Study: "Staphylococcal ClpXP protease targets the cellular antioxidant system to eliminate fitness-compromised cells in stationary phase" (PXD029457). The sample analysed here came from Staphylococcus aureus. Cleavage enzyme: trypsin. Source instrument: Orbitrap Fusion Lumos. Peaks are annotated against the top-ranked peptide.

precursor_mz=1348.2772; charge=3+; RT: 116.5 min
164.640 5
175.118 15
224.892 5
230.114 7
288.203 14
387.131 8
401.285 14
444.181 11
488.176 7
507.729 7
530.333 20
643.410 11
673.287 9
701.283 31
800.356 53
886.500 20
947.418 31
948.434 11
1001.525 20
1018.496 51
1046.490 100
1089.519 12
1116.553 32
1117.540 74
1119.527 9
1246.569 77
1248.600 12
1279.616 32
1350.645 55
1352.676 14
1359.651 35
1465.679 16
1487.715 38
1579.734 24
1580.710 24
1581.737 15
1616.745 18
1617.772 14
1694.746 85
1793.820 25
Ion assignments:
  175.118 y1 +R
  288.203 y2 +I
  401.285 y3 +I
  530.333 y4 +E
  643.410 y5 +I
  886.500 y7 +NE
  1001.525 y8 +D
  1116.553 y9 +D
  1279.616 y10 +Y
  1350.645 y11 +A
  1465.679 y12 +D
  1579.734 y13 +N
  1694.746 y14 +D
  1793.820 y15 +V
  444.181 b4
  701.283 b6 +QE
  800.356 b7 +V
  947.418 b8 +F
  1046.490 b9 +V
  1117.540 b10 +A
  1246.569 b11 +E
  1359.651 b12 +L
  1487.715 b13 +Q
  1616.745 b14 +E
  673.287 a6
  1018.496 a9
  230.114 int(TQ)
Possible identities:
#1 DRGDQEVFVAELQEM[Oxidation]QETQVDNDAYDDNEIEIIR 99%
Error: +1.9 ppm
Neutral mass: 4041.810 Da
Residues the ladder does not order: D1-D4, Q5-E6, M15-Q19, N28-E29